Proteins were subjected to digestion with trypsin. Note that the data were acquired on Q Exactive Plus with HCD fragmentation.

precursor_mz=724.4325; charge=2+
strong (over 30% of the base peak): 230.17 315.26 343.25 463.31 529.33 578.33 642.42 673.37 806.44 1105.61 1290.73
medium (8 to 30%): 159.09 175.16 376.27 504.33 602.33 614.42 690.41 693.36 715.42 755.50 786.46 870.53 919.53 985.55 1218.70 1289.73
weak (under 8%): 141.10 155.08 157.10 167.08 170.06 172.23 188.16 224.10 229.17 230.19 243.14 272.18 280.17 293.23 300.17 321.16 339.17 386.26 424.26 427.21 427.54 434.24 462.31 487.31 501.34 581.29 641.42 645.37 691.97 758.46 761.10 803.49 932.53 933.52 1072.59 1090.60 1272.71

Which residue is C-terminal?
Lysine, written K.

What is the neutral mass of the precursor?
The m/z less the proton mass (1.00728), all multiplied by 2, is 1446.850 Da.

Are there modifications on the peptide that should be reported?
Yes (a TMT 6/10/11-plex tag on the N-terminus and a TMT 6/10/11-plex tag on K8).

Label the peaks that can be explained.
mz,ion
376.27,y1
463.31,y2
578.33,y3
693.36,y4
806.44,y5
919.53,y6
1105.61,y7
343.25,b1
529.33,b2
642.42,b3
755.50,b4
870.53,b5
985.55,b6
1072.59,b7
315.26,a1
501.34,a2
614.42,a3
715.42,precursor-H2O^2
272.18,int(WL-CO)
300.17,int(WL)
159.09,Imm-W
230.17,tag ion

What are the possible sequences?
(+229.16)-LWLLDDSK(+229.16)
Estimated confidence: 0.99
Likely interfering peptide: (+229.16)-GVSEALPGPSLELWQK(+229.16), charge 3, m/z 723.75; its peaks: b2 386.26, y2 504.33, b4 602.33, b5 673.37, y3 690.41, b6 786.46, y4 803.49, y5 932.53